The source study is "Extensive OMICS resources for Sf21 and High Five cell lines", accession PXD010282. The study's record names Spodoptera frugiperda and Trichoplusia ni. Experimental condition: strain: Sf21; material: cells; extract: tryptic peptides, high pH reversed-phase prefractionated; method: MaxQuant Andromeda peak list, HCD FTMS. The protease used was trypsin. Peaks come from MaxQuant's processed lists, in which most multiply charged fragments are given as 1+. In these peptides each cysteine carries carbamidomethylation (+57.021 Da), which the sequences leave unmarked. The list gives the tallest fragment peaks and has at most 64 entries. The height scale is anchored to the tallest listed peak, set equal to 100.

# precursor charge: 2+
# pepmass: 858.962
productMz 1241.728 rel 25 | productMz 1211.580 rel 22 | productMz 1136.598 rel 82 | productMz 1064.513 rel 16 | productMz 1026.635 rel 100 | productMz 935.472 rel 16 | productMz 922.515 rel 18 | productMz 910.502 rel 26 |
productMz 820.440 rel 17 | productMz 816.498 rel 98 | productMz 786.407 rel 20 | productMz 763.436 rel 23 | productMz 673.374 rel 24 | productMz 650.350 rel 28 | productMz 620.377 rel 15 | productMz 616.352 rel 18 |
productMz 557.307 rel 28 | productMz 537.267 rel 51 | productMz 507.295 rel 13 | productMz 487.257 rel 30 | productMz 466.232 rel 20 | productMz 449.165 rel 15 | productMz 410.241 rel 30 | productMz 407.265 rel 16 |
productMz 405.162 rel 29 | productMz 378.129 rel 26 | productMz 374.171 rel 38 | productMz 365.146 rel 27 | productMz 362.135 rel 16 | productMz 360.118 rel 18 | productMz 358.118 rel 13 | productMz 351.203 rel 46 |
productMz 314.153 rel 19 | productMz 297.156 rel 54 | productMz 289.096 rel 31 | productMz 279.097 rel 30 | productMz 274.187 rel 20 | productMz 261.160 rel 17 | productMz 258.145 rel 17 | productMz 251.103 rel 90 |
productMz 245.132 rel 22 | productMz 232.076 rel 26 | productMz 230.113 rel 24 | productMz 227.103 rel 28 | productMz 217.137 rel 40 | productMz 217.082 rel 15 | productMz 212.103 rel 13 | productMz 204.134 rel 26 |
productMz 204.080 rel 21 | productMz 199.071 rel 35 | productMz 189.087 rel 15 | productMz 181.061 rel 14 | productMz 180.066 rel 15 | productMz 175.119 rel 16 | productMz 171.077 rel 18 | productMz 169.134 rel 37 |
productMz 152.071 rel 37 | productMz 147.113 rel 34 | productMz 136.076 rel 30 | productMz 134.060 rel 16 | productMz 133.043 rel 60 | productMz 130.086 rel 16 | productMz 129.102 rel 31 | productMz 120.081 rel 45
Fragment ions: y1 +K (147.113); y3 +FL (407.265); y7 (816.498); y9 +PL (1026.635); y12 +GSA (1241.728); b2 +LM (245.132); b3 +C (405.162); y1-H2O (129.102); y1-NH3 (130.086); a2 (217.137); CAG internal (289.096); PAQ internal (297.156); LPAQ internal (410.241); PLPAQ internal (507.295); PAQLF internal (557.307); PLPAQL internal (620.377); immonium F (120.081); immonium C(cam) (133.043)
Assignment: LMCAGSAPLPAQLFLK
Chance of being right: 0.90
Modified residues: only the fixed ones
Chemical formula: C78H129N19O20S2
Theoretical neutral mass: 1715.9103 Da
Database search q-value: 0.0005
Order not shown by the fragments: L1-M2, G5-A7, P8-L9, P10-L13, F14-L15